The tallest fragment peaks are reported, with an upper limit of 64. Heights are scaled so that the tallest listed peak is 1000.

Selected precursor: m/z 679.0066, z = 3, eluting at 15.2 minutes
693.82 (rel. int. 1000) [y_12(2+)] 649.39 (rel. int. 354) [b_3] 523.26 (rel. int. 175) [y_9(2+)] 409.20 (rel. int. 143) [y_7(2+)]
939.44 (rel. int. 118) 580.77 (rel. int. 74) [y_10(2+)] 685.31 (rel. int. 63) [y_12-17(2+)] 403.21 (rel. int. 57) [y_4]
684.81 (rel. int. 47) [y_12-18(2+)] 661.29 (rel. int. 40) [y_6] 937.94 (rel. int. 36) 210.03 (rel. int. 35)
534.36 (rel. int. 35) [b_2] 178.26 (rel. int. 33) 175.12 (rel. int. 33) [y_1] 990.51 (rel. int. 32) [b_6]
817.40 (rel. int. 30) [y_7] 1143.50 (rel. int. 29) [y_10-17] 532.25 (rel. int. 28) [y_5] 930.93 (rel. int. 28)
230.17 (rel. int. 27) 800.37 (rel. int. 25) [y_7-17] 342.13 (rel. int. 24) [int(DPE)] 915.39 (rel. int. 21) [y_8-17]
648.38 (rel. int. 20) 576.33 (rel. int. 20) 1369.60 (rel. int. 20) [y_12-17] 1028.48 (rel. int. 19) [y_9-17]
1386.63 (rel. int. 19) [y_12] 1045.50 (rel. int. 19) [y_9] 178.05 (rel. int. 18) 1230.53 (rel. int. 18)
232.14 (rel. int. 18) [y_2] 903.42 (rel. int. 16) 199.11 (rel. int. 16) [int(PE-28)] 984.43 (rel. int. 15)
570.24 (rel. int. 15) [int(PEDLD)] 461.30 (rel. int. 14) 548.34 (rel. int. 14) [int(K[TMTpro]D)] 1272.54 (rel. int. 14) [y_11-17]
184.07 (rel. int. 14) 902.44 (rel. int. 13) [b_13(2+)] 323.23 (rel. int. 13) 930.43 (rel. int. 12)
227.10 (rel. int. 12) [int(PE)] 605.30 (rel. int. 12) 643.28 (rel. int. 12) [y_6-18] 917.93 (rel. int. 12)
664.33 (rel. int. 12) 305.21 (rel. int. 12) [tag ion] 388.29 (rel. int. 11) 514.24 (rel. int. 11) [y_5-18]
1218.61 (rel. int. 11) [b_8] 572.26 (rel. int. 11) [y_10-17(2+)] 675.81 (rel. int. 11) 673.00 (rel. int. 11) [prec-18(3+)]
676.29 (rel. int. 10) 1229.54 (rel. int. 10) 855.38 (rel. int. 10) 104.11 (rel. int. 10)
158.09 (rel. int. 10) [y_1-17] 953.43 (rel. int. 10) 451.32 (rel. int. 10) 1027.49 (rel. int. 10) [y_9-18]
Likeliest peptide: TK[TMTpro]DPEDLDREEGNGR
Assignment confidence: 99%
Alternatives: -
Elemental formula: C76[13C]7H136N24[15N]2O33; Monoisotopic mass: 2033.9939 Da; Mass error: +2.0 ppm; Explained intensity: 82%; Protein: Nexilin (Nexn, Q7TPW1); Protein positions: 121-135; Order taken from the database: T1-K2, P4-E5, L7-D8, G12-N13

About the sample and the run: The analysed material came from Mus musculus. The sample was digested using trypsin. Spectra from Orbitrap Fusion Lumos, fragmentation method HCD.